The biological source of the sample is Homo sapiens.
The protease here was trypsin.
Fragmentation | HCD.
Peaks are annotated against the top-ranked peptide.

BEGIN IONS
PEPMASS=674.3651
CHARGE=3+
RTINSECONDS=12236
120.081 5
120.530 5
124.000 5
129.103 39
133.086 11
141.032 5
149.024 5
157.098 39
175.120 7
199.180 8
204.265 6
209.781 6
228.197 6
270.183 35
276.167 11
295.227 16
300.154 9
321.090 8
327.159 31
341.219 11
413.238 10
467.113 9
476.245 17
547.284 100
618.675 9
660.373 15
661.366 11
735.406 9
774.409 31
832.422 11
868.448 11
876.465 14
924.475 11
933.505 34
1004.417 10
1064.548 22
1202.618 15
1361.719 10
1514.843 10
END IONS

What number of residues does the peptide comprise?
18 residues.

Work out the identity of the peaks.
y1 = 175.120; y2 = 276.167; y4 = 476.245; y5 = 547.284; y6 = 660.373; y7 = 774.409; y11 = 1202.618; y16(2+) = 876.465; b1 = 157.098; b2 = 270.183; b3 = 341.219; b8 = 933.505; b12 = 1361.719; y15-NH3(2+) = 832.422; y17-NH3(2+) = 924.475; a1 = 129.103; int LAD = 300.154; int LADL = 413.238

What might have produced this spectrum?
- (+43.01)-LLADLLHNVSQNIAAETR [99%]

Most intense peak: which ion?
The m/z 547.284 peak is y5, meaning the last 5 residues (AAETR), charge 1+.

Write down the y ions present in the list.
y1, y2, y4, y5, y6, y7, y11 and y16.

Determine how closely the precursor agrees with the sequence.
Referenced to the computed m/z of 674.3640, the error is +1.6 ppm.